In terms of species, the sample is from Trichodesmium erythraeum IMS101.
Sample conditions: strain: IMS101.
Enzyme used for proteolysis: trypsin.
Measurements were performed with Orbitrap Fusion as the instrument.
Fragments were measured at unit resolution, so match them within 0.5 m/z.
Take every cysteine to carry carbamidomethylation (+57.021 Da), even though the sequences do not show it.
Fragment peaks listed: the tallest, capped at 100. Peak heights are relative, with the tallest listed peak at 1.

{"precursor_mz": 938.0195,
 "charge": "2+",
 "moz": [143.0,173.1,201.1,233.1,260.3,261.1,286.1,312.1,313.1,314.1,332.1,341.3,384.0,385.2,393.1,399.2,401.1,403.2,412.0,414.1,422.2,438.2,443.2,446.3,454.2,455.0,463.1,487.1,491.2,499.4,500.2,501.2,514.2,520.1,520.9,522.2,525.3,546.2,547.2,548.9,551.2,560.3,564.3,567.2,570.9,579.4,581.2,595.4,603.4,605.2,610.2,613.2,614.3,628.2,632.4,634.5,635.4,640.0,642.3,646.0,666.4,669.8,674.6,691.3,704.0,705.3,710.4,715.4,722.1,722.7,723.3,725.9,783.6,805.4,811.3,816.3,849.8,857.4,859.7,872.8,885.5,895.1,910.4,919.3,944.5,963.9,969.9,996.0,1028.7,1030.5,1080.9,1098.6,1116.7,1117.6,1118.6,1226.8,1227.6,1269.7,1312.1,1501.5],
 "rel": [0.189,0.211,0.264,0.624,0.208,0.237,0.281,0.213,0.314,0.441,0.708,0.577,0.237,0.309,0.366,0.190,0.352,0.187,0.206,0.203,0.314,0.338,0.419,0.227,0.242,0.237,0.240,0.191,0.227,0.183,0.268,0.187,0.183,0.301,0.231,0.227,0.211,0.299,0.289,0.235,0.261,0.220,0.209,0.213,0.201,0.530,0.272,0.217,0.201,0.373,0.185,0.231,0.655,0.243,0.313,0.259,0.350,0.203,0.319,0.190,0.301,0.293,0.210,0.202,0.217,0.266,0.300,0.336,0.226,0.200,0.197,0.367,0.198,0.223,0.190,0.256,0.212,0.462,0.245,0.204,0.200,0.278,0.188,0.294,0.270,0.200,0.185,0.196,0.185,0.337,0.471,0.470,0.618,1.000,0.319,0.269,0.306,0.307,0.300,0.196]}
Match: EMAVSLQPLTGLLDFIK
How sure: 99%
Other candidates: none
Monoisotopic mass: 1874.0223 Da | Mass error: +1.1 ppm | Matched intensity: 16% | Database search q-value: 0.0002 | Protein: HAD-superfamily hydrolase, subfamily IA, variant 3 (Tery_0409, Q119F1) | Residues: 78-94 | Protein's organism: Trichodesmium erythraeum | Neutral mass: 1874.024 Da | Order not shown by the fragments: E1-M2, V4-Q7, P8-T10, G11-L12, D14-F15, I16-K17
Fragment ions: 260.3: y2, 522.2: y4, 635.4: y5, 805.4: y7, 1116.7: y10, 261.1: b2, 332.1: b3, 314.1: b3-H2O, 500.2: b5-H2O, 613.2: b6-H2O, 233.1: a2, 403.2: a4, 603.4: a6